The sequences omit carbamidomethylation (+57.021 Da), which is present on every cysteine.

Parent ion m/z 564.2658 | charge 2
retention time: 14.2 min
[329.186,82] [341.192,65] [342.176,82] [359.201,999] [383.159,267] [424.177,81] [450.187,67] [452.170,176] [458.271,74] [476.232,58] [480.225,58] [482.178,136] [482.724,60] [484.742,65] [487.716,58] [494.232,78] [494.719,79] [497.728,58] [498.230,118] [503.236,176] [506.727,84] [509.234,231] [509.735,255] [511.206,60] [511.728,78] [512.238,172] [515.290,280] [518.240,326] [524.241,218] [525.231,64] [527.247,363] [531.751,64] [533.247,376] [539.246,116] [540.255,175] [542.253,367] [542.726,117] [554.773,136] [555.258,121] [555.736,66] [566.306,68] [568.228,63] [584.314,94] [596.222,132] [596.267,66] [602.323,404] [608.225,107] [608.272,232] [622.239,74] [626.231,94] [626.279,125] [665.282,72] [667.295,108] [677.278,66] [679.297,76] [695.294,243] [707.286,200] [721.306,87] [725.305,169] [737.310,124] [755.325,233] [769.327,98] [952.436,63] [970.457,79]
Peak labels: y3 +PSR 359.201, y4 +V 458.271, y5 +G 515.290, y6 +S 602.323, y7 +E[+23.9581] 755.325, b8 769.327, y3-H2O 341.192, y3-NH3 342.176, y6-H2O 584.314, y7-H2O 737.310, y9-NH3 952.436, parent-H2O++ 555.258
Candidates, best first:
1) ASTLESGVPSR with an aluminium ion in place of three protons (+23.958 Da); the site is not settled, probability 90%
Observed mass: 1126.517 Da

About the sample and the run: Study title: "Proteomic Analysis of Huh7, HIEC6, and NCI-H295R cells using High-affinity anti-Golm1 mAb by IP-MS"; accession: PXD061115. The sample comes from Homo sapiens. Sample details: strain: NCI-H295R; treatment: control IgG pull-down; extract: immunoprecipitation. Protease: trypsin. The peptides were measured on Bruker Daltonics timsTOF series.